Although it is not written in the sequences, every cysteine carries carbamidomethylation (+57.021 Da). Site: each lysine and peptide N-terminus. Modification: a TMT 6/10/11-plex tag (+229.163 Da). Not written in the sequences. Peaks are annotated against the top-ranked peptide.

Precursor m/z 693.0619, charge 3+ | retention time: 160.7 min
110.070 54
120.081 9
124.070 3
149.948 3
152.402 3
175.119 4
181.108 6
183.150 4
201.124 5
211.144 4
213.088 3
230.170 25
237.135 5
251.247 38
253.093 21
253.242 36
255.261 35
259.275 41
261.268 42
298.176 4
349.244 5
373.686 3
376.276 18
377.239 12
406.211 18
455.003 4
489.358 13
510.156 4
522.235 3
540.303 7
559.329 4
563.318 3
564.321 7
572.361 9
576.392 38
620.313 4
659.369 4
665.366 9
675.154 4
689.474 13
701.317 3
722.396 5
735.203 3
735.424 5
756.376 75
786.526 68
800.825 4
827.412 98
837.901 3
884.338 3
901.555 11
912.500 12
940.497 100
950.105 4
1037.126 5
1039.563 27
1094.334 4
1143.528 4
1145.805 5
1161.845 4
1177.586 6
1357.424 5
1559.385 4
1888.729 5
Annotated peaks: y(1) = 376.276, y(2) = 489.358, y(3) = 576.392, y(4) = 689.474, y(5) = 786.526, y(6) = 901.555, b(1) = 377.239, b(2) = 540.303, b(4) = 756.376, b(5) = 827.412, b(6) = 940.497, b(7) = 1039.563, a(1) = 349.244, a(6) = 912.500, internal-PI-CO = 183.150, internal-IS = 201.124, internal-PI = 211.144, internal-DP = 213.088, internal-VH = 237.135, internal-HD = 253.093, internal-PIS = 298.176, Imm-H = 110.070, Imm-F = 120.081, tag ion = 230.170
Proposed peptide: FYTDALVHDPISLK - near certain
Modified residues: only the fixed ones
Molecular formula: C92[13C]8H155N19[15N]2O26
Monoisotopic mass: 2076.1661 Da
Error: -1.1 ppm
Matched intensity: 64%
Bonds covered: 12 of 13
Measured neutral mass: 2076.164 Da
Order taken from the database: T3-D4

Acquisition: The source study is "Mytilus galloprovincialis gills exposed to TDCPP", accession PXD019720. Organism of origin: Mytilus galloprovincialis. Experimental condition: run type: fraction series; material: gills; mixed conditions: control, solvent control (acetone) and TDCPP 10 µg/L at 7 and 28 days; extract: high pH reversed-phase peptide fraction; fraction: fraction 6. enzyme=trypsin. The experiment used LTQ Orbitrap Elite as its mass spectrometer.